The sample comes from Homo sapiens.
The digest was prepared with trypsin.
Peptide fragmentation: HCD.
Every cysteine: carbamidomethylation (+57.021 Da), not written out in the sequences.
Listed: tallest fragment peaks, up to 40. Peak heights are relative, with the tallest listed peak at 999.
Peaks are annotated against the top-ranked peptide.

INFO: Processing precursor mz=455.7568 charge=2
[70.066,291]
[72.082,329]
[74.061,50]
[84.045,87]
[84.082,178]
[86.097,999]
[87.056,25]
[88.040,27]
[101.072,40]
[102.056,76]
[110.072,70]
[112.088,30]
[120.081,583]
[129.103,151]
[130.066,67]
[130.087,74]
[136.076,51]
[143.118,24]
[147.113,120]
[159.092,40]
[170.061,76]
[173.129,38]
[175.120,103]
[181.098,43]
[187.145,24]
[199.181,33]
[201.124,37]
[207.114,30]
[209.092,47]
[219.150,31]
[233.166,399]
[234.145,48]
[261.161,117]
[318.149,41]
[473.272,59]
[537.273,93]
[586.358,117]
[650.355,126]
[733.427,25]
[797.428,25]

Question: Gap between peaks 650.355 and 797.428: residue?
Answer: That is a gap of 147.073, so it matches phenylalanine (F) (residue mass 147.068).

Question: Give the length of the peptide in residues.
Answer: Number of residues: 8.

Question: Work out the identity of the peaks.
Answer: 72.082 imm V, 84.082 imm K-NH3, 86.097 imm L/I, 120.081 imm F, 129.103 y1-H2O, 130.087 y1-NH3, 147.113 y1, 233.166 a2, 234.145 y2, 261.161 b2, 318.149 IGM[Oxidation] internal, 473.272 y5-CH4SO, 537.273 y5, 586.358 y6-CH4SO, 650.355 y6, 733.427 y7-CH4SO, 797.428 y7

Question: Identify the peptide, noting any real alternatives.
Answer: LFIGM[Oxidation]VSK (99%)

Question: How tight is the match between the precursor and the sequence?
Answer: The theoretical m/z is 455.7570, which gives an error of -0.4 ppm.